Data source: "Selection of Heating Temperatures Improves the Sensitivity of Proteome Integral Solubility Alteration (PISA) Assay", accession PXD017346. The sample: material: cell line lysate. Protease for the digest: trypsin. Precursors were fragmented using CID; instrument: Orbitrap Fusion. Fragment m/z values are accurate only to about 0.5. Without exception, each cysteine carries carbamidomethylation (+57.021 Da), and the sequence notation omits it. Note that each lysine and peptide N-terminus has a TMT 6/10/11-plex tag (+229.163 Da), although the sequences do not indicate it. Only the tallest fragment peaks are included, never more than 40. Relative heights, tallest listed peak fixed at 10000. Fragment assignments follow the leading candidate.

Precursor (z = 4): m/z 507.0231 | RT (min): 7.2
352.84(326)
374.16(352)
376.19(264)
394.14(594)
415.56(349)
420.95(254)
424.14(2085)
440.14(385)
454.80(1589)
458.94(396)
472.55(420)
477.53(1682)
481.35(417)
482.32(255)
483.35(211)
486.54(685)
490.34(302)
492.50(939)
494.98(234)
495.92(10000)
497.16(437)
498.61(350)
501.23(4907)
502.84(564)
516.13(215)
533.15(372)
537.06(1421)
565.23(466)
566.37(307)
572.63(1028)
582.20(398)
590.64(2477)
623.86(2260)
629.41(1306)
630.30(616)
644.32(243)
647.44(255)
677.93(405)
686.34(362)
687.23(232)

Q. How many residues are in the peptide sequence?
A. The peptide has 15 residues.

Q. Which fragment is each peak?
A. {"y8²⁺": 477.53, "y10²⁺": 590.64, "b5²⁺": 424.14, "b7²⁺": 537.06, "b8²⁺": 572.63, "b9²⁺": 629.41}

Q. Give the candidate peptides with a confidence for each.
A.
1. RFQANPEANWGPRPR | 0.95

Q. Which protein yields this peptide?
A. tRNA (guanine(26)-N(2))-dimethyltransferase (TRMT1, Q9NXH9), residues 550 to 564.